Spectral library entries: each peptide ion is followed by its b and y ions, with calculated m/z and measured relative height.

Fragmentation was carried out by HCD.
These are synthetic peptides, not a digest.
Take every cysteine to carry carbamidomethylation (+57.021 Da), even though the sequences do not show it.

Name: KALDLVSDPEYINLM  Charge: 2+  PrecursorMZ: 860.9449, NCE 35
(150.058,11) = y1,
(200.139,67) = b2,
(263.142,25) = y2,
(313.223,10) = b3,
(377.185,6) = y3,
(428.250,20) = b4,
(470.261,11) = b9 2+,
(534.782,6) = b10 2+,
(541.334,24) = b5,
(616.314,11) = b11 2+,
(640.403,43) = b6,
(727.435,10) = b7,
(786.419,7) = b14 2+,
(842.462,76) = b8,
(879.428,3) = y7,
(939.515,3) = b9,
(1068.557,100) = b10,
(1231.620,52) = b11,
(1344.705,11) = b12,
(1458.747,5) = b13

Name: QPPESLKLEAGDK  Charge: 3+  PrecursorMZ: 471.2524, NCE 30
(147.113,22) = y1,
(226.119,4) = b2,
(262.140,4) = y2,
(316.666,3) = y6 2+,
(319.161,8) = y3,
(380.714,10) = y7 2+,
(390.198,27) = y4,
(437.256,4) = y8 2+,
(480.772,21) = y9 2+,
(519.241,24) = y5,
(545.293,16) = y10 2+,
(575.809,13) = b11 2+,
(593.819,100) = y11 2+,
(632.325,41) = y6,
(633.322,15) = b12 2+,
(642.346,5) = y12 2+,
(760.420,14) = y7,
(873.504,5) = y8,
(960.536,13) = y9,
(1089.579,5) = y10

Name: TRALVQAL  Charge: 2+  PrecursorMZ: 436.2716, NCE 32
(132.102,57) = y1,
(203.139,35) = y2,
(221.642,1) = b4 2+,
(271.176,9) = b5 2+,
(329.193,6) = b3,
(335.206,4) = b6 2+,
(370.724,5) = b7 2+,
(442.277,69) = b4,
(541.346,100) = b5,
(669.404,89) = b6,
(740.441,38) = b7

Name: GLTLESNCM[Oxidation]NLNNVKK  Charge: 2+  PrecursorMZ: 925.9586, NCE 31
(147.113,17) = y1,
(171.113,30) = b2,
(272.160,100) = b3,
(275.208,44) = y2,
(374.276,11) = y3,
(385.245,10) = b4,
(488.319,21) = y4,
(514.287,9) = b5,
(568.781,4) = y9 2+,
(602.362,35) = y5,
(625.803,4) = y10 2+,
(669.319,15) = y11 2+,
(715.446,14) = y6,
(733.840,10) = y12 2+,
(790.382,8) = y13 2+,
(829.489,19) = y7,
(840.906,14) = y14 2+,
(875.393,5) = b8,
(976.524,11) = y8,
(1136.555,20) = y9,
(1250.598,19) = y10,
(1337.630,47) = y11,
(1466.673,31) = y12,
(1477.641,3) = b13,
(1579.757,8) = y13

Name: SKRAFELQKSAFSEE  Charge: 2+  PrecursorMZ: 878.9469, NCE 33
(148.060,12) = y1,
(216.134,6) = b2,
(277.103,12) = y2,
(364.135,23) = y3,
(372.235,14) = b3,
(416.737,4) = b7 2+,
(443.272,5) = b4,
(480.767,8) = b8 2+,
(511.203,14) = y4,
(544.814,19) = b9 2+,
(582.241,4) = y5,
(588.330,46) = b10 2+,
(590.341,18) = b5,
(623.849,51) = b11 2+,
(669.273,5) = y6,
(697.383,61) = b12 2+,
(719.383,54) = b6,
(740.899,31) = b13 2+,
(797.368,22) = y7,
(805.420,37) = b14 2+,
(832.468,43) = b7,
(925.426,4) = y8,
(960.526,100) = b8,
(1038.510,5) = y9,
(1088.621,67) = b9,
(1167.553,3) = y10,
(1175.653,16) = b10,
(1246.690,21) = b11,
(1385.658,3) = y12,
(1393.759,8) = b12

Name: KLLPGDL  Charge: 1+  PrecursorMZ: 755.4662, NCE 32
(242.186,3) = b2,
(247.129,3) = y2,
(304.150,3) = y3,
(355.270,33) = b3,
(401.203,100) = y4,
(452.323,1) = b4,
(514.287,24) = y5,
(624.372,6) = b6

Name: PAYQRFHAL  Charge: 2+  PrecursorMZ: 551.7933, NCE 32
(132.102,9) = y1,
(169.097,21) = b2,
(203.139,15) = y2,
(322.187,1) = y5 2+,
(332.160,3) = b3,
(340.198,10) = y3,
(386.217,2) = y6 2+,
(450.727,100) = b7 2+,
(467.748,14) = y7 2+,
(486.246,44) = b8 2+,
(487.266,3) = y4,
(616.320,10) = b5,
(643.367,15) = y5,
(763.389,16) = b6,
(771.426,36) = y6,
(900.448,15) = b7,
(934.489,71) = y7

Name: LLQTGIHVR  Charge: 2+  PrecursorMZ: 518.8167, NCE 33
(175.119,28) = y1,
(227.175,15) = b2,
(274.187,9) = y2,
(291.180,1) = y5 2+,
(341.703,3) = y6 2+,
(355.234,4) = b3,
(405.733,7) = y7 2+,
(411.246,21) = y3,
(462.275,7) = y8 2+,
(524.330,8) = y4,
(581.352,40) = y5,
(682.399,92) = y6,
(810.458,100) = y7,
(923.542,11) = y8

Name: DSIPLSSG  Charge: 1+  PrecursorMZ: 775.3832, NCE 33
(163.071,3) = y2,
(203.066,2) = b2,
(250.103,17) = y3,
(316.150,5) = b3,
(363.187,5) = y4,
(413.203,9) = b4,
(460.240,100) = y5,
(526.287,1) = b5,
(573.324,2) = y6